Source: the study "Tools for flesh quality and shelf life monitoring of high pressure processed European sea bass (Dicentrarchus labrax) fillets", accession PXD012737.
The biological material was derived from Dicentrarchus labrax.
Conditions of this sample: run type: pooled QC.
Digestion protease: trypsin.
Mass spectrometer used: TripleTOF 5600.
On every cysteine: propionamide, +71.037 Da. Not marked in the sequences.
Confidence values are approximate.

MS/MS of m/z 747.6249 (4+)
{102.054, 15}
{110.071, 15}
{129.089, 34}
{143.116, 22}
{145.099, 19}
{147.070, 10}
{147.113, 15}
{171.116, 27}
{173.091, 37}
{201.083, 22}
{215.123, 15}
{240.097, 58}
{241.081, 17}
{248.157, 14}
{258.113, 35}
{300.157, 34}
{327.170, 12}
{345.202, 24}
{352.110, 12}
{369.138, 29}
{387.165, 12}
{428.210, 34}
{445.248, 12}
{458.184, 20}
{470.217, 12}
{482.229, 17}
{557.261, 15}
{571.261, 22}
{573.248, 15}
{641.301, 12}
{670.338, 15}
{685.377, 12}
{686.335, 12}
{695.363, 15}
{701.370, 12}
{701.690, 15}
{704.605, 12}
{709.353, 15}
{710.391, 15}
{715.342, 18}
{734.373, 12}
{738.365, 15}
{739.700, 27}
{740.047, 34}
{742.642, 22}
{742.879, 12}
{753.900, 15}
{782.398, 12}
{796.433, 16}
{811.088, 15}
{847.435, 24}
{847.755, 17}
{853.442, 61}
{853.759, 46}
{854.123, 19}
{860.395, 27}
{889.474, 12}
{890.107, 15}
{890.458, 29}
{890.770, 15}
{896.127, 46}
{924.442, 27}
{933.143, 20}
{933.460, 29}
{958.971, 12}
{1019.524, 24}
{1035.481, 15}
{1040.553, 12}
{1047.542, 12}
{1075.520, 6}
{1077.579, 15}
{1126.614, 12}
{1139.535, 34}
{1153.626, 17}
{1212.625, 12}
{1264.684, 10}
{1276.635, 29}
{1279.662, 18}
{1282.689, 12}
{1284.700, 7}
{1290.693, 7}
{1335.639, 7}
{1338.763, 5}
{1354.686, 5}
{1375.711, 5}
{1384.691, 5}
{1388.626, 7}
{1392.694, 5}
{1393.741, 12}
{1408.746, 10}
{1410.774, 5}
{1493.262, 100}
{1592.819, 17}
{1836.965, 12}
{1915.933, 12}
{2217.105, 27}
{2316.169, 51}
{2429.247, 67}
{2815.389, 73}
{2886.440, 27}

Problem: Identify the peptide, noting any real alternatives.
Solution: {"TAEQELVDASERVGLLHSQNTSLM[Oxidation]NTK": 0.99}

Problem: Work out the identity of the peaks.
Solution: 102.05 (immonium E); 110.07 (immonium H); 145.10 (a2); 147.11 (y1); 173.09 (b2); 248.16 (y2); 686.34 (y12-H2O^2); 701.37 (y19^3); 704.61 (y25^4); 709.35 (y6); 739.70 (y20^3); 742.88 (y13-H2O^2); 847.44 (b16-H2O^2); 853.44 (y23^3); 896.13 (y24^3); 924.44 (y8); 1035.48 (y9-NH3); 1139.54 (y10); 1279.66 (y23^2); 2217.11 (y20); 2316.17 (y21); 2429.25 (y22); 2815.39 (y25); 2886.44 (y26)